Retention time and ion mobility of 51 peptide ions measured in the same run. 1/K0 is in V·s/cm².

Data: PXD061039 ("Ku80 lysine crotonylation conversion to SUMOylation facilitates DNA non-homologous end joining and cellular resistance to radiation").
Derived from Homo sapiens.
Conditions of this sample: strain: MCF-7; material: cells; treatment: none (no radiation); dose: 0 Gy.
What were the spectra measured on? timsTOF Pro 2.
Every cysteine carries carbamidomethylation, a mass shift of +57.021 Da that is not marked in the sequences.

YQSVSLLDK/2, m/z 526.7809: 23.6 min, 1/K0 0.875
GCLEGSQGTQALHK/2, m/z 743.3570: 6.8 min, 1/K0 1.066
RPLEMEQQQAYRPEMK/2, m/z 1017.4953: 14.5 min, 1/K0 1.151
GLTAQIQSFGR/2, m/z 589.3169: 32.6 min, 1/K0 0.916
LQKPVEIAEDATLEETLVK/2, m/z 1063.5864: 53.0 min, 1/K0 1.226
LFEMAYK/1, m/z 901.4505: 29.4 min, 1/K0 1.104
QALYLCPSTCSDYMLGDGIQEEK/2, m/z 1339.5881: 58.8 min, 1/K0 1.340
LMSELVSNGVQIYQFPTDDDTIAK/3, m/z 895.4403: 71.6 min, 1/K0 1.001
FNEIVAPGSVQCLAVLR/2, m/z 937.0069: 64.1 min, 1/K0 1.156
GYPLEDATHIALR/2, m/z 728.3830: 42.6 min, 1/K0 1.070
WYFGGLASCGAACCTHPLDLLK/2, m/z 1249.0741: 70.1 min, 1/K0 1.343
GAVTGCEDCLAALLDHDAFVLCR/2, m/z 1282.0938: 77.0 min, 1/K0 1.336
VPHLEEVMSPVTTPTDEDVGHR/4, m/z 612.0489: 37.5 min, 1/K0 0.900
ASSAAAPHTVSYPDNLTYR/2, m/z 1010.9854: 24.8 min, 1/K0 1.201
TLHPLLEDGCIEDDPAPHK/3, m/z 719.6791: 29.2 min, 1/K0 0.980
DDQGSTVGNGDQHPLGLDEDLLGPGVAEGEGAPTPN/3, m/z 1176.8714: 67.7 min, 1/K0 1.093
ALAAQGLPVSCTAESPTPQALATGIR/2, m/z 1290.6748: 56.3 min, 1/K0 1.342
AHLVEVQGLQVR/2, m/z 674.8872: 26.2 min, 1/K0 0.996
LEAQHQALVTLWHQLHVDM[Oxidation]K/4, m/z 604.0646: 47.4 min, 1/K0 0.849
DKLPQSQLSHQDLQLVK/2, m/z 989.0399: 27.7 min, 1/K0 1.196
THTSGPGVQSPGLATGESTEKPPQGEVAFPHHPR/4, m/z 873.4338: 21.3 min, 1/K0 1.098
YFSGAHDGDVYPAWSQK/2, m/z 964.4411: 29.8 min, 1/K0 1.147
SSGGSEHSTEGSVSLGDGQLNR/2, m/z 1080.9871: 13.5 min, 1/K0 1.174
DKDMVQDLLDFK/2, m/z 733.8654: 62.4 min, 1/K0 0.993
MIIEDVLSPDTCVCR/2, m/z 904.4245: 58.0 min, 1/K0 1.124
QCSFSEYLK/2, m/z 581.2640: 28.3 min, 1/K0 0.946
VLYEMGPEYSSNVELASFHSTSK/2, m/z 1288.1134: 49.3 min, 1/K0 1.341
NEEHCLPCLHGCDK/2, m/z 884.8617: 8.5 min, 1/K0 1.074
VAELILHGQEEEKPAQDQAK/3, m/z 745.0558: 15.7 min, 1/K0 0.949
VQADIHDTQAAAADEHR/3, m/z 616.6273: 6.9 min, 1/K0 0.905
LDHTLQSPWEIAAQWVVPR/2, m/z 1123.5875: 79.9 min, 1/K0 1.262
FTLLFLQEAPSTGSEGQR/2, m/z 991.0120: 70.9 min, 1/K0 1.164
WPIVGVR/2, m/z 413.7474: 35.1 min, 1/K0 0.779
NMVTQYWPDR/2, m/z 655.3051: 38.7 min, 1/K0 0.929
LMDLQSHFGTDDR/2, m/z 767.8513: 28.7 min, 1/K0 1.083
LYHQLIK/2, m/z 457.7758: 8.2 min, 1/K0 0.837
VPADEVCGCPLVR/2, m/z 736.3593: 26.2 min, 1/K0 1.021
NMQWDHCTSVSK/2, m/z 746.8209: 9.8 min, 1/K0 1.010
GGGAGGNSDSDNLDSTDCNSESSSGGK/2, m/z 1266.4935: 6.5 min, 1/K0 1.208
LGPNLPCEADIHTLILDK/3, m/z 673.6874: 59.7 min, 1/K0 0.920
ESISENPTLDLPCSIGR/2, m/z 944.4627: 50.6 min, 1/K0 1.141
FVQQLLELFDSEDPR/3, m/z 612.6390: 82.1 min, 1/K0 0.888
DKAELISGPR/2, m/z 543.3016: 9.3 min, 1/K0 0.893
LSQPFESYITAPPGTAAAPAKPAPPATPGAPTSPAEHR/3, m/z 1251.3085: 46.4 min, 1/K0 1.142
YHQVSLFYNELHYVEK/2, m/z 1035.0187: 43.6 min, 1/K0 1.304
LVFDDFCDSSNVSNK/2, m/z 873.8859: 43.3 min, 1/K0 1.093
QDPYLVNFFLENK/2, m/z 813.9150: 74.3 min, 1/K0 1.074
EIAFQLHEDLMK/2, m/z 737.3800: 44.2 min, 1/K0 1.024
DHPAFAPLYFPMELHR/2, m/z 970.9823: 63.2 min, 1/K0 1.170
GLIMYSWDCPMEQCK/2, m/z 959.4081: 57.5 min, 1/K0 1.135
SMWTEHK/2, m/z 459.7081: 2.2 min, 1/K0 0.797